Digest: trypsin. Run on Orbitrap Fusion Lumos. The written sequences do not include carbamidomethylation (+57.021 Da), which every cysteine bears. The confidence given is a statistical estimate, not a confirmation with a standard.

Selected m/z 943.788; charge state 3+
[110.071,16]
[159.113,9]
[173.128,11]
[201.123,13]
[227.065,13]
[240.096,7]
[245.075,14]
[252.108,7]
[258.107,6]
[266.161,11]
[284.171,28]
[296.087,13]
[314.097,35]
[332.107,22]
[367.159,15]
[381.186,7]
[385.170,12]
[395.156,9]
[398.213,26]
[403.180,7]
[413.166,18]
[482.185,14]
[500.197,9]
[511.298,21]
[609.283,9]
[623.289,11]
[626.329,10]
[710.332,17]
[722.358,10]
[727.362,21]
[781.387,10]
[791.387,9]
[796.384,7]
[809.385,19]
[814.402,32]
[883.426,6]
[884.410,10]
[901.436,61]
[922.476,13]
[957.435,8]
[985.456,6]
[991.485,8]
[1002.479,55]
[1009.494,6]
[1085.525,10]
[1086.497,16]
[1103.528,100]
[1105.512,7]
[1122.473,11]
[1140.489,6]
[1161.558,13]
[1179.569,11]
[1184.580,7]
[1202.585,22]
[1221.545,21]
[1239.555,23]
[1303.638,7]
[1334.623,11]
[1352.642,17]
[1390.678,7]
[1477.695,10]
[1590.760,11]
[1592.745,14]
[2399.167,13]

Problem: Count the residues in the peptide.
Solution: It has 27 residues.

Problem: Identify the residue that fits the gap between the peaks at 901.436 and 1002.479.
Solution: gap=101.043; residue=threonine (T); residue mass=101.048

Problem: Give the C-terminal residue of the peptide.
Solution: K (lysine).

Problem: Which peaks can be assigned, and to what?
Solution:
* 110.071 = Imm-H
* 173.128 = SL-CO internal
* 201.123 = SL internal
* 227.065 = b2-H2O
* 245.075 = b2
* 252.108 = NH internal
* 266.161 = y2-H2O
* 284.171 = y2
* 314.097 = b3-H2O
* 332.107 = b3
* 381.186 = y3-NH3
* 398.213 = y3
* 413.166 = b4-H2O
* 500.197 = b5-H2O
* 511.298 = y4
* 626.329 = y5
* 727.362 = y6
* 796.384 = y7-H2O
* 814.402 = y7
* 883.426 = y8-H2O
* 884.410 = y8-NH3
* 901.436 = y8
* 985.456 = y9-NH3
* 1002.479 = y9
* 1085.525 = y10-H2O
* 1086.497 = y10-NH3
* 1103.528 = y10
* 1122.473 = b11-H2O
* 1140.489 = b11
* 1184.580 = y11-H2O
* 1202.585 = y11
* 1221.545 = b12-H2O
* 1239.555 = b12
* 1303.638 = y12
* 1334.623 = b13-H2O
* 1352.642 = b13
* 1390.678 = y13
* 1477.695 = y14
* 2399.167 = y23

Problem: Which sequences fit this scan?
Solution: EDSVSLNGNHSVLSSTVTTSSTDLNHK, 99%